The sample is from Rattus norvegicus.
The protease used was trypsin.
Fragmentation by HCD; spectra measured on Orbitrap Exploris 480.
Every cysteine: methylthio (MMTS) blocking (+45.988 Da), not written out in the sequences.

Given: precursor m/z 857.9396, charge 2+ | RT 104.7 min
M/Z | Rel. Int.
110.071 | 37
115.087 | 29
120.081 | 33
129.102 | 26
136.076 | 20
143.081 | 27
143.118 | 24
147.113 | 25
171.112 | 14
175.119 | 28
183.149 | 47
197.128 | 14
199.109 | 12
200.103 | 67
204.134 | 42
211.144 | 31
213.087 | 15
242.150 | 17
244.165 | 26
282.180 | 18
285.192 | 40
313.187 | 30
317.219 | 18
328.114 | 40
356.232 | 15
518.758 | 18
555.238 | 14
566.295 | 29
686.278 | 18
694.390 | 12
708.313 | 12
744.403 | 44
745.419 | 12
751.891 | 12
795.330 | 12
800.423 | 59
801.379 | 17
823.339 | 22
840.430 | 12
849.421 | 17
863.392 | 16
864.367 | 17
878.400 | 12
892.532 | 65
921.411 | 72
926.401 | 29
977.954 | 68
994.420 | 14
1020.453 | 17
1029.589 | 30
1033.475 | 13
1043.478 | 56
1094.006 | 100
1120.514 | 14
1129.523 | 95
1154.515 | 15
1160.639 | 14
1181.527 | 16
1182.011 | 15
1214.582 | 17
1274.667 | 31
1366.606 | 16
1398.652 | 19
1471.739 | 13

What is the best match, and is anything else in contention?
DPDINMHPLFFALGK [very strong, 99%]

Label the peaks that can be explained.
892.532 [y8] | 800.423 [y14²⁺] | 204.134 [y2] | 328.114 [b3] | 110.071 [immonium H] | 120.081 [immonium F] | 1274.667 [y11] | 1029.589 [y9] | 129.102 [y1-H2O] | 147.113 [y1] | 823.339 [b7] | 1398.652 [b12] | 686.278 [b6] | 317.219 [y3] | 242.150 [int(ALG)] | 849.421 [precursor-NH3²⁺] | 213.087 [b2] | 1160.639 [y10] | 555.238 [b5] | 1033.475 [b9] | 751.891 [y13²⁺] | 708.313 [int(PDINMH)] | 694.390 [y12²⁺]

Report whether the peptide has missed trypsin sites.
It has none.

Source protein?
Acyl-CoA (8-3)-desaturase (Fads1, Q920R3), residues 232 to 246.

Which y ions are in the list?
y1, y2, y3, y8, y9, y10, y11, y12, y13 and y14.

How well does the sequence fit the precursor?
Taking 857.9347 as the calculated m/z, the error equals +5.7 ppm.